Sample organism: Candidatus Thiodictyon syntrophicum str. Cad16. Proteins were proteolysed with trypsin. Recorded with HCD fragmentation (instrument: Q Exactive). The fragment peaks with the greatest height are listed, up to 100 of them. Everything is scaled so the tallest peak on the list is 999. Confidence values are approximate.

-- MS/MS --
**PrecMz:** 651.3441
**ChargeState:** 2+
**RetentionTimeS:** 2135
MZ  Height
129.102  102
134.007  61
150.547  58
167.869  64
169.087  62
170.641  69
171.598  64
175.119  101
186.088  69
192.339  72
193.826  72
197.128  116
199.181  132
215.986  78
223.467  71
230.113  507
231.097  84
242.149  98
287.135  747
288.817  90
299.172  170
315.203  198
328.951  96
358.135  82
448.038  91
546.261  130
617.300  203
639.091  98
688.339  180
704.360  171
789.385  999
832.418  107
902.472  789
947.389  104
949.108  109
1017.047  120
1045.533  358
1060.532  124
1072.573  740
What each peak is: 175.119 -> y1 +R; 546.261 -> y5; 617.300 -> y6 +A; 688.339 -> y7 +A; 789.385 -> y8 +T; 902.472 -> y9 +L; 1072.573 -> y11 +GL; 230.113 -> b2 +TQ; 287.135 -> b3 +G; 186.088 -> int(QG); 299.172 -> int(QGL)
Candidate peptides:
* TQGLLTAAAGNER (high)
Mods: none; Chemical formula: C53H92N18O20; Protein match: Peptide-N(4)-(N-acetyl-beta-glucosaminyl)asparagine amidase (THSYN_10860, A0A2K8U758); Position in protein: 299-311; Protein's organism: Candidatus Thiodictyon; Neutral mass: 1300.674 Da; Residues whose order the peaks leave open: T1-Q2, A9-E12